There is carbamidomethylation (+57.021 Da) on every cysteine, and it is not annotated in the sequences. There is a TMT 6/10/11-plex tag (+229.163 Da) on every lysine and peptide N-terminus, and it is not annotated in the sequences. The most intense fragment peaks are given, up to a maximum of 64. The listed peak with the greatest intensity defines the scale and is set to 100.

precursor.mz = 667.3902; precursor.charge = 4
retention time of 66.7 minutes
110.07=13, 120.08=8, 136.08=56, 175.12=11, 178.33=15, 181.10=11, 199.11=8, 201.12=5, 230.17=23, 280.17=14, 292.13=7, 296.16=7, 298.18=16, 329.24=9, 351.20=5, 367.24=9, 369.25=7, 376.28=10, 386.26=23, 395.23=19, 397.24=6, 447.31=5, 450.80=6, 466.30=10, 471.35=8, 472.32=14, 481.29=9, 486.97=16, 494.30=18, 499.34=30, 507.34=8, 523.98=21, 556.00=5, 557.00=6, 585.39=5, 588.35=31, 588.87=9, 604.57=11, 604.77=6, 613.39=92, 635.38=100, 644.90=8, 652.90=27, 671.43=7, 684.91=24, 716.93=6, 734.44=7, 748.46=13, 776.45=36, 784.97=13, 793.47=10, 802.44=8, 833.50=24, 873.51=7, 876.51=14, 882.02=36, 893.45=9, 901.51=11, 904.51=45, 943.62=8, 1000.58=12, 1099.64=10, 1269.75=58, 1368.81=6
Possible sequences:
  VGINYQPPTVVPGGDLAKVQR (secure)
Mods: only the fixed ones | Share of listed intensity explained: 74% | Precursor neutral mass: 2665.532 Da
Fragment matches:
110.07=13 ?, 120.08=8 ?, 136.08=56 imm. Y, 175.12=11 y1, 178.33=15 ?, 181.10=11 int. PT-H2O, 199.11=8 int. PT, 201.12=5 int. TV, 230.17=23 tag ion, 280.17=14 int. PTV-H2O, 292.13=7 int. YQ, 296.16=7 int. PPT, 298.18=16 int. PTV, 329.24=9 b1, 351.20=5 ?, 367.24=9 ?, 369.25=7 ?, 376.28=10 ?, 386.26=23 b2, 395.23=19 int. PPTV, 397.24=6 int. PTVV, 447.31=5 ?, 450.80=6 ?, 466.30=10 ?, 471.35=8 a3, 472.32=14 y6(2+), 481.29=9 ?, 486.97=16 ?, 494.30=18 int. PPTVV, 499.34=30 b3, 507.34=8 ?, 523.98=21 ?, 556.00=5 y14(3+), 557.00=6 ?, 585.39=5 a4, 588.35=31 y15(3+), 588.87=9 ?, 604.57=11 ?, 604.77=6 ?, 613.39=92 b4, 635.38=100 y10(2+), 644.90=8 ?, 652.90=27 ?, 671.43=7 ?, 684.91=24 y11(2+), 716.93=6 ?, 734.44=7 y12(2+), 748.46=13 a5, 776.45=36 b5, 784.97=13 y13(2+), 793.47=10 ?, 802.44=8 ?, 833.50=24 y14(2+), 873.51=7 y15-NH3(2+), 876.51=14 a6, 882.02=36 y15(2+), 893.45=9 ?, 901.51=11 ?, 904.51=45 b6, 943.62=8 y6, 1000.58=12 ?, 1099.64=10 ?, 1269.75=58 y10, 1368.81=6 y11

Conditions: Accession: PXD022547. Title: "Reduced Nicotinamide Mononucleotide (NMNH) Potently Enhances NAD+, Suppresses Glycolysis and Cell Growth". This sample is of Homo sapiens origin. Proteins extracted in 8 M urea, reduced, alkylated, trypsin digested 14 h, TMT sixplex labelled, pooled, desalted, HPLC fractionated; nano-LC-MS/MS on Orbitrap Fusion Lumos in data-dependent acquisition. Experimental condition: material: cultured cells. Protein cleavage by trypsin. Note that the data were acquired on Orbitrap Fusion Lumos with HCD fragmentation.